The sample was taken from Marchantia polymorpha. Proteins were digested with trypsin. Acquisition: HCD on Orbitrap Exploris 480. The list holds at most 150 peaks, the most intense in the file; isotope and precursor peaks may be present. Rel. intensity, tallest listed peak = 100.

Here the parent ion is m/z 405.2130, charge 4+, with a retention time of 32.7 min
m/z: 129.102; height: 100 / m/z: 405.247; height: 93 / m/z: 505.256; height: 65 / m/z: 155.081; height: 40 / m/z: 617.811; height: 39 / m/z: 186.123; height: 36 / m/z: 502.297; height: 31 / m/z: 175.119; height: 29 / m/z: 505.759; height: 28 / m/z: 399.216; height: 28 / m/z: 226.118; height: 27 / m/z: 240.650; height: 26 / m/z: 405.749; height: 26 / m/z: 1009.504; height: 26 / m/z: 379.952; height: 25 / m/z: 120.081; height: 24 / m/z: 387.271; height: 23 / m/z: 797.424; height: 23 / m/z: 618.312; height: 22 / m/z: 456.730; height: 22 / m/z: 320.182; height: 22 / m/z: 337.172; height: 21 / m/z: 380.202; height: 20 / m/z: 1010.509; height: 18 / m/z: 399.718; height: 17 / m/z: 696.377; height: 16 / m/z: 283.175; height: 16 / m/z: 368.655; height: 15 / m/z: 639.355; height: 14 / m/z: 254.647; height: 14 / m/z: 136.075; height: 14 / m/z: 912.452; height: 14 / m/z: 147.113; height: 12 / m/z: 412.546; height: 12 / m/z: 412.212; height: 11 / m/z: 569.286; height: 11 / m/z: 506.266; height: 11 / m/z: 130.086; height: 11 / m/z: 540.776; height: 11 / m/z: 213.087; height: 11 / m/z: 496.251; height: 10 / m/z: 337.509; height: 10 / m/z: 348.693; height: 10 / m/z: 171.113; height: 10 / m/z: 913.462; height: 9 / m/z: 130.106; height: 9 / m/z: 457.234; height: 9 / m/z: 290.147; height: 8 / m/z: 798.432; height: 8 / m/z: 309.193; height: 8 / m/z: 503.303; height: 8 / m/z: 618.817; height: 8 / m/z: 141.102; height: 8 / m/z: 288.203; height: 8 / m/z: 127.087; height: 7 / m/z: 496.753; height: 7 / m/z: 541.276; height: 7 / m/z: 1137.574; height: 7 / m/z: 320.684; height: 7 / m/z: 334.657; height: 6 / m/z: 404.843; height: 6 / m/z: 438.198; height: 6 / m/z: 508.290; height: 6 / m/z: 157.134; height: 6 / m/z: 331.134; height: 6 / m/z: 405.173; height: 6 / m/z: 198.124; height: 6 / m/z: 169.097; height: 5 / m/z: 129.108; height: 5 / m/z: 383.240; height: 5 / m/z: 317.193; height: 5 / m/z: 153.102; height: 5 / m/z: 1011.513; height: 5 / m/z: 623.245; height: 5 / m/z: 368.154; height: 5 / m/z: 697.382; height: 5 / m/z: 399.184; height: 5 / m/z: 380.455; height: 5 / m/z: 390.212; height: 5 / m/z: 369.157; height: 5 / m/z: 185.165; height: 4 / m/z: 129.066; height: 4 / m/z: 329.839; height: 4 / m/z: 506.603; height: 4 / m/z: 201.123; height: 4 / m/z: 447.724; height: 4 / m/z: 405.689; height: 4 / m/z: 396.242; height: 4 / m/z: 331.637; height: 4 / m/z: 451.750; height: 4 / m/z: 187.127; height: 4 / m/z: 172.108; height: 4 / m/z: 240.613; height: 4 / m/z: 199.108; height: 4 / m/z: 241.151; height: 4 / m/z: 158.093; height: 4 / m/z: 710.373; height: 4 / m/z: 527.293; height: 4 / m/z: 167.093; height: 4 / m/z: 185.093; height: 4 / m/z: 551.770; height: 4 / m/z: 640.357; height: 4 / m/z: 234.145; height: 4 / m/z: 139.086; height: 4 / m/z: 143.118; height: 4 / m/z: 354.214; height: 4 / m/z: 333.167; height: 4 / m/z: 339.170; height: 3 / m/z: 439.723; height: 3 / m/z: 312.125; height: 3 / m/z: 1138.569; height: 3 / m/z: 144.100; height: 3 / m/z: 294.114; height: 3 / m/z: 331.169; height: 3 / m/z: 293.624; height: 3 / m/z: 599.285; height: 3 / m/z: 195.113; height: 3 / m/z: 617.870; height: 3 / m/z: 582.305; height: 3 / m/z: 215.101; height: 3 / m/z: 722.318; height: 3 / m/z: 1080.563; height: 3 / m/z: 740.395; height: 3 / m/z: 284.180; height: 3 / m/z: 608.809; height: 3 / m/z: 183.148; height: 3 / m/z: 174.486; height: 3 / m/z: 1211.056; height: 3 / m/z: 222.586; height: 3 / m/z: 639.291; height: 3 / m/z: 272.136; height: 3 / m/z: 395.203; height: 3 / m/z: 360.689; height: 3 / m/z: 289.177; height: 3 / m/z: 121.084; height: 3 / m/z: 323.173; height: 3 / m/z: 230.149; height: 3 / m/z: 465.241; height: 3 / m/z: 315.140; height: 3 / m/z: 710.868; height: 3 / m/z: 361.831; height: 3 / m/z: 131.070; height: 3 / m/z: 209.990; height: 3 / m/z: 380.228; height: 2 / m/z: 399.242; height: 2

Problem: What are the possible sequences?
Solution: {"TPGKPGAPDTGHDVLR": 0.99}

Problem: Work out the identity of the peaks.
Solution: 127.09 = int. PG-CO, 129.07 = int. GA, 141.10 = int. AP-CO, 155.08 = int. PG, 158.09 = y(1)-NH3, 169.10 = int. AP, 171.11 = a(2), 175.12 = y(1), 185.09 = int. PD-CO, 186.12 = int. GK, 187.13 = int. GK isotope, 199.11 = b(2), 213.09 = int. PD, 215.10 = int. DV, 226.12 = int. PGA, 283.18 = int. PGK, 284.18 = int. PGK isotope, 288.20 = y(2), 320.18 = y(5) 2+, 320.68 = y(5) 2+ isotope, 323.17 = int. PGAP, 337.17 = y(9) 3+, 337.51 = y(9) 3+ isotope, 348.69 = y(6) 2+, 354.21 = int. KPGA, 379.95 = y(15) 4+, 380.20 = y(15) 4+ isotope, 380.23 = int. PGKP, 380.46 = y(15) 4+ 2nd isotope, 387.27 = y(3), 390.21 = y(7)-H2O 2+, 399.22 = y(7) 2+, 399.72 = y(7) 2+ isotope, 412.21 = y(12) 3+, 412.55 = y(12) 3+ isotope, 438.20 = int. PGAPD, 447.72 = y(8)-H2O 2+, 456.73 = y(8) 2+, 457.23 = y(8) 2+ isotope, 496.25 = y(9)-H2O 2+, 496.75 = y(9)-H2O 2+ isotope, 502.30 = y(4), 503.30 = y(4) isotope, 505.26 = y(9) 2+, 505.76 = y(9) 2+ isotope, 508.29 = int. PGKPGA, 540.78 = y(10) 2+, 541.28 = y(10) 2+ isotope, 569.29 = y(11) 2+, 608.81 = y(12)-H2O 2+, 617.81 = y(12) 2+, 618.31 = y(12) 2+ isotope, 618.82 = y(12) 2+ 2nd isotope, 623.25 = int. PDTGHD, 639.36 = y(5), 640.36 = y(5) isotope, 696.38 = y(6), 697.38 = y(6) isotope, 710.37 = y(14) 2+, 797.42 = y(7), 798.43 = y(7) isotope, 912.45 = y(8), 913.46 = y(8) isotope, 1009.50 = y(9), 1010.51 = y(9) isotope, 1011.51 = y(9) 2nd isotope, 1137.57 = y(11), 1138.57 = y(11) isotope